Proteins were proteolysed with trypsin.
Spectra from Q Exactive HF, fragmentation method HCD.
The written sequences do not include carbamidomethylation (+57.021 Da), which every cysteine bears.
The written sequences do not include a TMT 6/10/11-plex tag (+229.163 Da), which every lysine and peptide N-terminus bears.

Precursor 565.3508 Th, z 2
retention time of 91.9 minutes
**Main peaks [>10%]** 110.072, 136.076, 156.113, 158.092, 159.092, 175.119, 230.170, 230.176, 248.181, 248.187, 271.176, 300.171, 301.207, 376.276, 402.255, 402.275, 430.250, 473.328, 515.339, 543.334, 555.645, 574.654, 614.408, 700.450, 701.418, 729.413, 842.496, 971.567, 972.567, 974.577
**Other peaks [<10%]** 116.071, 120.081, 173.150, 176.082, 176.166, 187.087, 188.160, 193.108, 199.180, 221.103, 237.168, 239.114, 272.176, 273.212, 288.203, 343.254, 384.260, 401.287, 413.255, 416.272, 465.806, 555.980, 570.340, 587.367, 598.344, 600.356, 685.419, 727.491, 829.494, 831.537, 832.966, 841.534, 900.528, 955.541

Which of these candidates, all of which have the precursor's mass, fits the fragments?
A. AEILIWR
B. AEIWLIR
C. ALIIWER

B, that is, AEIWLIR. Matched b and y ions by option: 7 for A, 11 for B and 3 for C.

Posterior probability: 99%
Fragment assignments: b3+ (543.334), y1+ (175.119), b2+ (430.250), b4+ (729.413), cleaved tag (230.170), imm. W (159.092), y5+ (700.450), int. IW (300.171), a4+ (701.418), a3+ (515.339), y2-NH3+ (271.176), b5+ (842.496), y1-NH3+ (158.092), b1+ (301.207), a2+ (402.255), a1+ (273.212), y4+ (587.367), int. IW-CO (272.176), y6+ (829.494), y3+ (401.287), y2+ (288.203), int. IWL (413.255), y3-NH3+ (384.260), y4-NH3+ (570.340)